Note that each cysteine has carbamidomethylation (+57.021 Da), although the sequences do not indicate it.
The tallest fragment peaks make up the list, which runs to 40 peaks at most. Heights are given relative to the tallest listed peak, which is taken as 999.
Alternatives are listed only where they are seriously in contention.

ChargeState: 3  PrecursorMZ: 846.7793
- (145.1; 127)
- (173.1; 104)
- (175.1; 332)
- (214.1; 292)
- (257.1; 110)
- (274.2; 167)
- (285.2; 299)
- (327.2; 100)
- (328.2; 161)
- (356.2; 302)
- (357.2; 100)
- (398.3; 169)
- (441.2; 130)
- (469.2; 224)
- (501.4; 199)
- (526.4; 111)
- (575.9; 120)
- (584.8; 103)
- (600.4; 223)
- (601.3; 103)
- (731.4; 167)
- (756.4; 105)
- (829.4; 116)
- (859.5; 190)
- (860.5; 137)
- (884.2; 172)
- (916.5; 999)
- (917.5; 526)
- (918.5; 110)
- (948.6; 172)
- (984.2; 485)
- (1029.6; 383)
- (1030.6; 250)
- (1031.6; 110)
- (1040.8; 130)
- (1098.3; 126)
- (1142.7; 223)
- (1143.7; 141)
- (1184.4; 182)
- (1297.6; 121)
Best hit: AAAAALGDDPDTVEVLIGQMVNLVR
Confidence: secure, 99%
Other possibilities: none close
Calculated monoisotopic mass: 2537.3159 Da | Error: +0.1 ppm | Explained intensity: 72% | Bonds covered: 17 of 24 | From protein: Arginine--tRNA ligase (argS, Q9X5M0) | Species: Mycolicibacterium smegmatis | Neutral mass: 2537.316 Da | Stretches of unproven order: P10-V13, N22-L23
Fragment ions: 175.1 = y1+ +R | 274.2 = y2+ +V | 501.4 = y4+ +NL | 600.4 = y5+ +V | 731.4 = y6+ +M | 859.5 = y7+ +Q | 916.5 = y8+ +G | 1029.6 = y9+ +I | 1142.7 = y10+ +L | 214.1 = b3+ +AAA | 285.2 = b4+ +A | 356.2 = b5+ +A | 469.2 = b6+ +L | 526.4 = b7+ +G | 756.4 = b9+ +DD | 584.8 = b13++ | 1297.6 = b14+ +E | 575.9 = b13-H2O++ | 328.2 = a5+ | 257.1 = y2-NH3+ or a4+ | 357.2 = b5+ isotope | 601.3 = y5+ isotope | 917.5 = y8+ isotope | 1030.6 = y9+ isotope | 1143.7 = y10+ isotope

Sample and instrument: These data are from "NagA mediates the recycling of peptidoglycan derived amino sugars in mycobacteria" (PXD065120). organism=Mycolicibacterium smegmatis. Recorded for this sample: material: whole cells; medium: Middlebrook 7H9; time: mid-exponential phase (OD600 0.8); genotype: nagA deletion mutant. Protease for the digest: trypsin. Measured on Orbitrap Fusion. Fragment tolerance: 0.5 m/z.